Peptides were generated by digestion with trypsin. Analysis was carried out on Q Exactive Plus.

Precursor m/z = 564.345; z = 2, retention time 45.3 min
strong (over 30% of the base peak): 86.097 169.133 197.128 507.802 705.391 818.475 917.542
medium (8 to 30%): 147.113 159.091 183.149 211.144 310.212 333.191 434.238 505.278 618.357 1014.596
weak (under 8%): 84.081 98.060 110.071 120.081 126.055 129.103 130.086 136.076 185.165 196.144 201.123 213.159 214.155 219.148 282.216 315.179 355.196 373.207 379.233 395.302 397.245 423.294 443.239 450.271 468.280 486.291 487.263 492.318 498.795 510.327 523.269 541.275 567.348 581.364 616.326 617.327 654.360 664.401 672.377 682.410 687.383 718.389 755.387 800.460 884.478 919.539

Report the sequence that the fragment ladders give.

The precursor is at m/z 564.345, its charge is 2+, and its neutral mass is 1126.675 Da.

y series from the C-terminal end, starting value H2O + H+ (19.018):
y1 147.113: +128.095 = K
y2 333.191: +186.078 = W
y3 434.238: +101.047 = T
y4 505.278: +71.040 = A
y5 618.357: +113.079 = L/I
y6 705.391: +87.034 = S
y7 818.475: +113.084 = L/I
y8 917.542: +99.067 = V
y9 1014.596: +97.054 = P
Delta mass, final y ion to intact peptide (MH+): 113.09 = L/I

b series, N-terminal residue first, counted from a proton (1.007):
b2 211.144: +210.137 = a gap, perhaps L/I + P
b3 310.212: +99.068 = V
b4 423.294: +113.082 = L/I
b5 510.327: +87.033 = S

We match the spectrum to IPVISIATWK, calculated mass 1126.675 Da. The steps do not tell L from I, so the letters chosen there are not shown by the ladders.

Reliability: 99%
Peak assignments: 84.08 is Imm-K-NH3, 86.10 is Imm-L/I, 129.10 is y1-H2O, 130.09 is y1-NH3, 147.11 is y1, 159.09 is Imm-W, 169.13 is int. PV-CO, 183.15 is a2, 185.17 is int. VI-CO, 197.13 is int. PV, 201.12 is int. IS, 211.14 is b2, 213.16 is int. VI, 282.22 is a3, 310.21 is b3, 315.18 is y2-H2O, 333.19 is y2, 373.21 is int. SIAT, 395.30 is a4, 397.25 is int. PVIS, 423.29 is b4, 434.24 is y3, 450.27 is y8-H2O++, 487.26 is y4-H2O, 492.32 is b5-H2O, 498.80 is y9-H2O++, 505.28 is y4, 507.80 is y9++, 510.33 is b5, 581.36 is int. PVISIA, 618.36 is y5, 687.38 is y6-H2O, 705.39 is y6, 800.46 is y7-H2O, 818.48 is y7, 917.54 is y8, 1014.60 is y9